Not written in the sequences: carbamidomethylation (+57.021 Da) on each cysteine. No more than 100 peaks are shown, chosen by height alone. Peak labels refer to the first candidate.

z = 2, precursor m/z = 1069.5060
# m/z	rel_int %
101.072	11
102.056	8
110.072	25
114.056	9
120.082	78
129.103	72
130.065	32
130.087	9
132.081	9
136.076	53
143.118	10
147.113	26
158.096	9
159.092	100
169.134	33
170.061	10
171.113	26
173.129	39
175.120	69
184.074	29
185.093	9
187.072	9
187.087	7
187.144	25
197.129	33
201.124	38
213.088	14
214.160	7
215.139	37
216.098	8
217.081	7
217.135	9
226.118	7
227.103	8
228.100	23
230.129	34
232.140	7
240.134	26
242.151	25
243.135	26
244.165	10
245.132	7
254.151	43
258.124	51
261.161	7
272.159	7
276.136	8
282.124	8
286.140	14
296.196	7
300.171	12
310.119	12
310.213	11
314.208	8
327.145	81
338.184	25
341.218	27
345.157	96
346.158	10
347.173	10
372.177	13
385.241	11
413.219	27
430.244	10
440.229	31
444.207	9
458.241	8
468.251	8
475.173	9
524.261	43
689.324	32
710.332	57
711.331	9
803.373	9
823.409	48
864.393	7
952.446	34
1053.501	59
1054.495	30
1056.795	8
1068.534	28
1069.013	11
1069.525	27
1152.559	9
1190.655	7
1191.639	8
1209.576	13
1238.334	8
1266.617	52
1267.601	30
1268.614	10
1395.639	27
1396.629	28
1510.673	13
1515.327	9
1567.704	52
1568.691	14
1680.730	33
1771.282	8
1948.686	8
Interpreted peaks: 175.120 [y1 +R] | 338.184 [y2 +Y] | 524.261 [y3 +W] | 710.332 [y5 +GE] | 823.409 [y6 +L] | 952.446 [y7 +E] | 1053.501 [y8 +T] | 1152.559 [y9 +V] | 1209.576 [y10 +G] | 1266.617 [y11 +G] | 1395.639 [y12 +E] | 1510.673 [y13 +D] | 1567.704 [y14 +G] | 258.124 [b2 +WA] | 345.157 [b3 +S] | 458.241 [b4 +L] | 689.324 [y12-18^2] | 327.145 [b3-18] | 440.229 [b4-18] | 230.129 [a2] | 430.244 [a4] | 143.118 [internal-LG-28] | 171.113 [internal-LG] | 173.129 [internal-SL-28] | 187.072 [internal-EG] | 201.124 [internal-SL] | 215.139 [internal-EL-28] | 243.135 [internal-EL] | 254.151 [internal-ASL-18] | 272.159 [internal-ASL] | 286.140 [internal-LGD] | 296.196 [internal-SLL-18] | 314.208 [internal-SLL] | 102.056 [Imm-E] | 136.076 [Imm-Y] | 159.092 [Imm-W] | 346.158 [b3 M+1] | 711.331 [y5 M+1] | 1054.495 [y8 M+1]
Proposed peptides:
  WASLLGDEGGVTELGEWYR, probability 0.90
PTMs: none | Molecular formula: C97H140N24O31 | Monoisotopic mass: 2137.0116 Da | Matched intensity: 57% | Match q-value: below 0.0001 | Order not fixed by the main ion series: W1-A2, G15-E16

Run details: Sample from Neurospora crassa. Protease for the digest: trypsin. Spectra were acquired on Q Exactive.